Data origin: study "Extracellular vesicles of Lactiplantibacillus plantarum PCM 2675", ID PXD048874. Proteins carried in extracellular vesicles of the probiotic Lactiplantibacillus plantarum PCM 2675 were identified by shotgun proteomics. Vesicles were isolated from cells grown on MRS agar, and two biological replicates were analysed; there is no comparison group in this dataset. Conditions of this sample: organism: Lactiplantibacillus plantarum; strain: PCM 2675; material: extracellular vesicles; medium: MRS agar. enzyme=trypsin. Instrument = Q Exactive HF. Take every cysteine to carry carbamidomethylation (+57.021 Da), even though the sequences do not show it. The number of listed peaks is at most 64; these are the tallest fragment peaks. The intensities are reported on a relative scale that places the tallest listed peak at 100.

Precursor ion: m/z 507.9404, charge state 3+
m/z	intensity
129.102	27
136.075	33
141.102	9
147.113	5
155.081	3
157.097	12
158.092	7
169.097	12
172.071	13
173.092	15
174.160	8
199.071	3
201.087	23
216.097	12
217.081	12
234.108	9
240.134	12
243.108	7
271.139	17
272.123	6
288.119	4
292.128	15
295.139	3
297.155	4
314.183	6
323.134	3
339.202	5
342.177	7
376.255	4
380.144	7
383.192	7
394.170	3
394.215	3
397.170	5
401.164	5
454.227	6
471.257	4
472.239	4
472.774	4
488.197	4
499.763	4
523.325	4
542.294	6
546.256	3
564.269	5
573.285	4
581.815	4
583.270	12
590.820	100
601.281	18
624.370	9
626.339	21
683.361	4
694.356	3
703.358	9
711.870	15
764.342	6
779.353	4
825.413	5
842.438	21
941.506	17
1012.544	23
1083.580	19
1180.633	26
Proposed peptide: VGNAPAAVW(+31.99)TFTKK
Confidence in the match: 90%
Modifications: dioxidation on W9
Monoisotopic mass: 1520.7987 Da
Backbone bonds with an ion: 12 of 13
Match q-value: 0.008
Annotation: y10^2 = 590.82, a2 = 129.10, y10 = 1180.63, y8 = 1012.54, y11^2 = 626.34, y6 = 842.44, y9 = 1083.58, y7 = 941.51, b3 = 271.14, y13^2 = 711.87, internal GN = 172.07, internal AP = 169.10, internal APA = 240.13, b2 = 157.10, internal AP-CO = 141.10, y13-NH3^2 = 703.36, y5 = 624.37, internal GNA = 243.11, b4 = 342.18, y9^2 = 542.29, a4 = 314.18, y1 = 147.11, y6-NH3 = 825.41, internal PAAV = 339.20, y10-H2O^2 = 581.82, y4 = 523.33, y12^2 = 683.36, y7^2 = 471.26, y3 = 376.26